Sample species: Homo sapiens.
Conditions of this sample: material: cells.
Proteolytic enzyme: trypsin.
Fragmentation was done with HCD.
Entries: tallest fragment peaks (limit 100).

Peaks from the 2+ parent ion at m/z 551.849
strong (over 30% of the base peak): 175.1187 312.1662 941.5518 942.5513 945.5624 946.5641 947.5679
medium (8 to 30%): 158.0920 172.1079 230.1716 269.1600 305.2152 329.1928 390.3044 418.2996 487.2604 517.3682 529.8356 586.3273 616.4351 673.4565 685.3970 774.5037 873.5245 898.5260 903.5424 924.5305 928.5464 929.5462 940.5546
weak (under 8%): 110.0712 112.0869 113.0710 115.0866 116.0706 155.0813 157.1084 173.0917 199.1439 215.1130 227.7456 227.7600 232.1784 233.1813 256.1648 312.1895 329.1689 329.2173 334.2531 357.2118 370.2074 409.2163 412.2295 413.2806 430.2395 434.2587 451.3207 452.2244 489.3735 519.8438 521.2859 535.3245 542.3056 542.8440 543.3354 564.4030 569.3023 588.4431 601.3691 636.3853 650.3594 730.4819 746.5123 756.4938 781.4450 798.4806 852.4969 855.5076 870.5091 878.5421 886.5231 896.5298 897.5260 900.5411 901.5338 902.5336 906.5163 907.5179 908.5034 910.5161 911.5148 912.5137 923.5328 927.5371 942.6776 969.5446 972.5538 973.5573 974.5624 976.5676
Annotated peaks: 175.1187: y_1 +R, 329.1928: y_3 +PG, 430.2395: y_4 +T, 487.2604: y_5 +G, 586.3273: y_6 +V, 685.3970: y_7 +V, 418.2996: b_1 +(+304.21)-I, 517.3682: b_2 +V, 616.4351: b_3 +V, 673.4565: b_4 +G, 774.5037: b_5 +T, 157.1084: y_1-H2O, 158.0920: y_1-NH3, 215.1130: y_2-NH3, 312.1662: y_3-NH3, 412.2295: y_4-H2O, 569.3023: y_6-NH3, 756.4938: b_5-H2O, 390.3044: a_1, 489.3735: a_2, 588.4431: a_3, 746.5123: a_5, 542.8440: precursor-H2O++, 543.3354: precursor-NH3++, 256.1648: VVG internal, 357.2118: VVGT internal, 112.0869: imm. R-NH3, 305.2152: cleaved tag
Rank 1: (+304.21)-IVVGTPGR (confidence 99%)
Molecular formula: C43[13C]7H88N12[15N]2O13 | Explained intensity: 32% | Cleavages seen: 6 of 7 | Precursor neutral mass: 1101.683 Da | Order not fixed by the main ion series: P6-G7